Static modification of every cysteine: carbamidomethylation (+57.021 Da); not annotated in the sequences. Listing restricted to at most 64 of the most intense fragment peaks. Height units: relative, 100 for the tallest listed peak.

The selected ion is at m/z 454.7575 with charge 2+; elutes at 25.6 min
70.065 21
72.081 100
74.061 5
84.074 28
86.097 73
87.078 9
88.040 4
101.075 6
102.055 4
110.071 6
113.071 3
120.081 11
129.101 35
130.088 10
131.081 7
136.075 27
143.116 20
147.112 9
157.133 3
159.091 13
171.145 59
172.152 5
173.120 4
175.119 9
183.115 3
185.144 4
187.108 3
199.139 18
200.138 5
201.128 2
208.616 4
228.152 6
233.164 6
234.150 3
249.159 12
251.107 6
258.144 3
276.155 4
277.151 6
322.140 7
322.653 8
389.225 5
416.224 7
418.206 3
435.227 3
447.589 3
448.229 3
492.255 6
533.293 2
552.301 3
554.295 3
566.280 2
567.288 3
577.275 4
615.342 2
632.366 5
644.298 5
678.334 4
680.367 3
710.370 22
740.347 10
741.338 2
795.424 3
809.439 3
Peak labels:
147.11  y1 +K
276.16  y2 +E
552.30  y4 +YL
710.37  y6 +SA
809.44  y7 +V
129.10  y1-H2O
130.09  y1-NH3
258.14  y2-H2O
615.34  b6-H2O
322.14  int SAY
72.08  Imm-V
86.10  Imm-L/I
102.06  Imm-E
136.08  Imm-Y
Top candidate: VVSAYLEK, likely; IYVVDTAK, long shot
More than one sequence is compatible with the scan.
Precursor neutral mass: 907.500 Da

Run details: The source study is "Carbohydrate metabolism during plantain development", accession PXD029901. The biological material was derived from Musa AAB Group. The sample: material: fruit pulp; extract: phenol extraction, ammonium acetate precipitation, tryptic digest. The proteins underwent trypsin digestion. The data come from Q Exactive.